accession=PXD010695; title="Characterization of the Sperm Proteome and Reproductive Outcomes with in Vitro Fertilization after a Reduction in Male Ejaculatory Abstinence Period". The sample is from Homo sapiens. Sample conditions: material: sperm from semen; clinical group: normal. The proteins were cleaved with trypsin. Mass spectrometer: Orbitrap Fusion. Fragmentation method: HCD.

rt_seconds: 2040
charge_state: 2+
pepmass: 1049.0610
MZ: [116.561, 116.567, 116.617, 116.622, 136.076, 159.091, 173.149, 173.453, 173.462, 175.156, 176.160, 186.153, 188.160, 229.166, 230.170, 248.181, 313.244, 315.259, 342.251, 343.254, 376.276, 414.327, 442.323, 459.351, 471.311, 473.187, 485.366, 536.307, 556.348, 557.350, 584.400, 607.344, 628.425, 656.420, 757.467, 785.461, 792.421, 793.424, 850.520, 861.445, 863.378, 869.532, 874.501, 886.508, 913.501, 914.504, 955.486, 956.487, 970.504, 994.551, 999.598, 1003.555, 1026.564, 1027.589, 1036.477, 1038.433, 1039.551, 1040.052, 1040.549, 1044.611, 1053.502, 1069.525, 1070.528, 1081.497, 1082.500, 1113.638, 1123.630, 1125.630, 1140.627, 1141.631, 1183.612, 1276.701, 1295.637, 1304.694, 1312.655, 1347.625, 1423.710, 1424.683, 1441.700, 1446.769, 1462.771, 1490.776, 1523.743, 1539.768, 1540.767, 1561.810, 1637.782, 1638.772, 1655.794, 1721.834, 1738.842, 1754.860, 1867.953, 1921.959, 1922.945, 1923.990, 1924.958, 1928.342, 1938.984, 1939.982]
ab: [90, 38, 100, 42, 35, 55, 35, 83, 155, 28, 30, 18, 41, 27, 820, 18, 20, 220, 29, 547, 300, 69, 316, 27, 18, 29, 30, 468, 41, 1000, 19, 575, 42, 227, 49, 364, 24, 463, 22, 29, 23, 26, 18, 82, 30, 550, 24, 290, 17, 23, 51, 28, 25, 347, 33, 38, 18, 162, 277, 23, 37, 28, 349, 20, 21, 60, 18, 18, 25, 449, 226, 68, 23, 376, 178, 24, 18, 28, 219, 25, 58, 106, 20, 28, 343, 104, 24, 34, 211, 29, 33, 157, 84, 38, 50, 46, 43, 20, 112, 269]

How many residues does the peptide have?
13 residues long.

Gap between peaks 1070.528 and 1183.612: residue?
Spacing 113.084 -> leucine or isoleucine (L/I), residue mass 113.084.

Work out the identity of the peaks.
376.276 -> y1+ | 536.307 -> y2+ | 607.344 -> y3+ | 793.424 -> y4+ | 956.487 -> y5+ | 1070.528 -> y6+ | 1183.612 -> y7+ | 1312.655 -> y8+ | 1441.700 -> y9+ | 1540.767 -> y10+ | 1655.794 -> y11+ | 1754.860 -> y12+ | 343.254 -> b1+ | 442.323 -> b2+ | 557.350 -> b3+ | 656.420 -> b4+ | 785.461 -> b5+ | 914.504 -> b6+ | 1027.589 -> b7+ | 1141.631 -> b8+ | 1304.694 -> b9+ | 1490.776 -> b10+ | 1561.810 -> b11+ | 1721.834 -> b12+ | 1053.502 -> y6-NH3+ | 1295.637 -> y8-NH3+ | 1424.683 -> y9-NH3+ | 1523.743 -> y10-NH3+ | 1637.782 -> y11-H2O+ | 1638.772 -> y11-NH3+ | 1123.630 -> b8-H2O+ | 315.259 -> a1+ | 414.327 -> a2+ | 628.425 -> a4+ | 757.467 -> a5+ | 886.508 -> a6+ | 999.598 -> a7+ | 1113.638 -> a8+ | 1276.701 -> a9+ | 1462.771 -> a10+ | 1040.052 -> p-H2O++ | 1040.549 -> p-NH3++ | 473.187 -> internal DVEE | 136.076 -> imm(Y) | 159.091 -> imm(W) | 230.170 -> whole tag

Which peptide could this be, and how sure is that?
{"[+229.1629]-LVDVEELNYWAC[+57.0215]K[+229.1629]": "99%"}

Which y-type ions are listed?
y1, y2, y3, y4, y5, y6, y7, y8, y9, y10, y11 and y12.

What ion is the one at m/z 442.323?
m/z 442.323 is assigned as b2+, that is, the first 2 residues (LV), charge 1+.

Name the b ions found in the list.
b1, b2, b3, b4, b5, b6, b7, b8, b9, b10, b11 and b12.